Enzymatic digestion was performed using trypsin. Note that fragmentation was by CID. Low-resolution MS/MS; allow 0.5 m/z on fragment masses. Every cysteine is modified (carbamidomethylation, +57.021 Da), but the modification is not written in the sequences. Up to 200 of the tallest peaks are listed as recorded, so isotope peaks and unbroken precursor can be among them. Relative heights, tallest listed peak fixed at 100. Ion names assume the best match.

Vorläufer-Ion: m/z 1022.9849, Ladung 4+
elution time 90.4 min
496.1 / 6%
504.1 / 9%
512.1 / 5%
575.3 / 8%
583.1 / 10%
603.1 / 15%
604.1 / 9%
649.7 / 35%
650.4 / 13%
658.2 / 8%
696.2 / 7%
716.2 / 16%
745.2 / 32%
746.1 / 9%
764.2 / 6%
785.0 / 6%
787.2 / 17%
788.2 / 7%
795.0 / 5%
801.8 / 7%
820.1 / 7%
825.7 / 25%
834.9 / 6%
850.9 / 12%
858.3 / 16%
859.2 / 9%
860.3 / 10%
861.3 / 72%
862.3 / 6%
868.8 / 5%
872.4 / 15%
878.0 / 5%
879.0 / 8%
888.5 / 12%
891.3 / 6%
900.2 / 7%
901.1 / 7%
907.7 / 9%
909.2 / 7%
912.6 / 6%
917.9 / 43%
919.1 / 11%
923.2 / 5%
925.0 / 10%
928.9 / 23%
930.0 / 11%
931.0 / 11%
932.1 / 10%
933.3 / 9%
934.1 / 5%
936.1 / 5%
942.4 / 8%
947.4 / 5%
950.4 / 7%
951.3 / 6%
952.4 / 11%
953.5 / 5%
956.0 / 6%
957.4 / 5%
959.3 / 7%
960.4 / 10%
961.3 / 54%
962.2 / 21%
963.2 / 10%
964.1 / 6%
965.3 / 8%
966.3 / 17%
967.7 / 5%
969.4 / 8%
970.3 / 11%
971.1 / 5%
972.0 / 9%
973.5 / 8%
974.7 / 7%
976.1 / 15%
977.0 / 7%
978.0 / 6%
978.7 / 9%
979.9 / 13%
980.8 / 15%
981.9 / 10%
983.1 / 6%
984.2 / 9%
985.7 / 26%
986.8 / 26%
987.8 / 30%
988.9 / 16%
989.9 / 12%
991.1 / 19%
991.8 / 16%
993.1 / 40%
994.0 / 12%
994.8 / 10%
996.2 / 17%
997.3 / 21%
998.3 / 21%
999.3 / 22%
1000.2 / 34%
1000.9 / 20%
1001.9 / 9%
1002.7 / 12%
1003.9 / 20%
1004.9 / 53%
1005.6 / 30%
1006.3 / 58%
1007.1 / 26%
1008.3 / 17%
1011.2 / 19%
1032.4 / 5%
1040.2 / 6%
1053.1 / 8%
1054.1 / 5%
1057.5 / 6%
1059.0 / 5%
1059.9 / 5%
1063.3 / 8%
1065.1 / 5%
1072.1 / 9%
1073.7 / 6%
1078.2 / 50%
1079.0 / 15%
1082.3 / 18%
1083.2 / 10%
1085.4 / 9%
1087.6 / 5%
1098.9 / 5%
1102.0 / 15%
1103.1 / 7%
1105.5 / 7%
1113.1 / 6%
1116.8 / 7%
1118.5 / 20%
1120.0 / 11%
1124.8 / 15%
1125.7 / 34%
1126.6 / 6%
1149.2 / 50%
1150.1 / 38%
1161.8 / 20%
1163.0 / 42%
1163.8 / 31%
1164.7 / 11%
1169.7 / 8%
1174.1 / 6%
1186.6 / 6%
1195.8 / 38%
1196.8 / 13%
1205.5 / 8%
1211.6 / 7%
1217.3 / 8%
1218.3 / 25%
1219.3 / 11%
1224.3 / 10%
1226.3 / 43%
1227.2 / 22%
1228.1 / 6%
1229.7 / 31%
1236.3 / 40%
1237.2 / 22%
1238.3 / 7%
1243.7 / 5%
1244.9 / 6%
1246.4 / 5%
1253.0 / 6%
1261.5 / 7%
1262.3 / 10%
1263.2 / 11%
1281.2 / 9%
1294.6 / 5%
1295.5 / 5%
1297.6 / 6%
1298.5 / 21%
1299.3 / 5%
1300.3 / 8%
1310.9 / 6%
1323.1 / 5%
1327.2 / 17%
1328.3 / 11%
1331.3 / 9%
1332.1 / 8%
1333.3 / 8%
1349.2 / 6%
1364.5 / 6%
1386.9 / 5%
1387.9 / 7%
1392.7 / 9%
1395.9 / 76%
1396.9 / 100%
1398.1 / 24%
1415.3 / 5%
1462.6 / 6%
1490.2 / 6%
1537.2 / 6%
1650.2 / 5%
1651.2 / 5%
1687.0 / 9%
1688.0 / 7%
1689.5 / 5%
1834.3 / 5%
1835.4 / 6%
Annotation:
y10: 1057.5
b19^2+: 1082.3
b20^2+: 1125.7
b22^2+: 1226.3
b25^2+: 1395.9
b10-17: 942.4
b14-18: 1462.6
Ranking:
1) AATSGQAFPQCVFDHWDMLSSDPLEPGSQAAAIVTDIR | moderate
Observed mass: 4087.910 Da